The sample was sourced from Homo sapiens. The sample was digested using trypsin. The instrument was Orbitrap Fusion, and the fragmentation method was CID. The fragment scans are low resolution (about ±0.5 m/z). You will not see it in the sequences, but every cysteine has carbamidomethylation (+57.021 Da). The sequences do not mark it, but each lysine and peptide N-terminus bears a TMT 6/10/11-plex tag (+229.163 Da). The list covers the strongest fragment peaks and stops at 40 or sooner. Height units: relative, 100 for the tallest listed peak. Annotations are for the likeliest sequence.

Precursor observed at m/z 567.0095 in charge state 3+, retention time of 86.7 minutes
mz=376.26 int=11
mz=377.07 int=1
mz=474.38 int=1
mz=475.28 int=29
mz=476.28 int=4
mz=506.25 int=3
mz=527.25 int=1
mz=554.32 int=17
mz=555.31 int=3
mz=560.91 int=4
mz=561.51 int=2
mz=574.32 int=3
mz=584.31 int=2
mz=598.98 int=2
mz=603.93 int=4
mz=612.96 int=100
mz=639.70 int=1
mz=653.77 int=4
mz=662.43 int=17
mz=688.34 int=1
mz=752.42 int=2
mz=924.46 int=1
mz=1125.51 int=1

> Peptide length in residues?
Residue count: 13.

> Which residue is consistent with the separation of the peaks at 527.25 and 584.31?
The residue mass of glycine (G) is 57.02, which matches the gap of 57.06.

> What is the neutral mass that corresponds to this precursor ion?
The m/z less the proton mass (1.00728), all multiplied by 3, is 1698.007 Da.

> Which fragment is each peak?
376.26 = y1 | 377.07 = y1 M+1 | 475.28 = y2 | 476.28 = y2 M+1 | 506.25 = b9++ | 527.25 = b3 | 554.32 = b10-H2O++ | 560.91 = prec-H2O+++ | 574.32 = y3 | 584.31 = b4 | 603.93 = b11-H2O++ | 612.96 = b11++ | 662.43 = b12++ | 688.34 = y4 | 752.42 = b6 | 924.46 = b8 | 1125.51 = b10

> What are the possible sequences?
ILAGPAGDSNVVK (very strong)

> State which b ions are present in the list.
b3, b4, b6, b8, b9, b10, b11 and b12.

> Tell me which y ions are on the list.
y1, y2, y3 and y4.